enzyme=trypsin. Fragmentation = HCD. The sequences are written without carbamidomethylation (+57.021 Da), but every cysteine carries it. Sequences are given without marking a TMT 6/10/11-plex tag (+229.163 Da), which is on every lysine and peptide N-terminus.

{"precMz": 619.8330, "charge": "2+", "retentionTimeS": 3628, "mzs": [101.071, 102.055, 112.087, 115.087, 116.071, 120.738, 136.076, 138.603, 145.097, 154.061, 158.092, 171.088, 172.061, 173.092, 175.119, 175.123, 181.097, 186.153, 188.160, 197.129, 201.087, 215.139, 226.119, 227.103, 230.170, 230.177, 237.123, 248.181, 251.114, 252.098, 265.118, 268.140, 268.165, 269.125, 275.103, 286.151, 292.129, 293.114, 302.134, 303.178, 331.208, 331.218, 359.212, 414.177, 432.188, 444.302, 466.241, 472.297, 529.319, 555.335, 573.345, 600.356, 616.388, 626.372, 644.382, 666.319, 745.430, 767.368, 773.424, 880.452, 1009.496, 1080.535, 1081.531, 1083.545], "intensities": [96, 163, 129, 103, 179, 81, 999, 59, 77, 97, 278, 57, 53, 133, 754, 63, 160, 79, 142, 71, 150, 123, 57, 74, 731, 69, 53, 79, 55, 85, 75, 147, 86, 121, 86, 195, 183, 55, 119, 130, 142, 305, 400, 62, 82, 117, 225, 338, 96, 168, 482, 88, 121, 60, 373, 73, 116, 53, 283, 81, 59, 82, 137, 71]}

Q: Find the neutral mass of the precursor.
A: 1237.651 Da [(m/z − 1.00728) × 2].

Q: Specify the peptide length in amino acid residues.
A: A total of 8 residues.

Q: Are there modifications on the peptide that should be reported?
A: No reportable modification.

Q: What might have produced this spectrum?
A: ELTAEYQR
Posterior probability: 99%
Next best: none in contention

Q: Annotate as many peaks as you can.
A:
101.07 → Imm-Q
102.06 → Imm-E
112.09 → Imm-R-NH3
136.08 → Imm-Y
145.10 → internal TA-CO
158.09 → y1-NH3
173.09 → internal TA
175.12 → y1
197.13 → internal LT-H2O
201.09 → internal AE
215.14 → internal LT
230.17 → tag ion
265.12 → internal EY-CO
275.10 → internal EY-H2O
286.15 → y2-NH3
292.13 → internal YQ
293.11 → internal EY
302.13 → internal TAE
303.18 → y2
331.22 → a1
359.21 → b1
444.30 → a2
466.24 → y3
472.30 → b2
555.34 → b3-H2O
573.35 → b3
616.39 → a4
626.37 → b4-H2O
644.38 → b4
666.32 → y5
745.43 → a5
767.37 → y6
773.42 → b5
880.45 → y7

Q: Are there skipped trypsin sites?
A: None were missed.

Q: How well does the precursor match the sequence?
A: Theoretical m/z 619.8326; mass error +0.7 ppm.

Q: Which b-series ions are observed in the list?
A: b1, b2, b3, b4 and b5.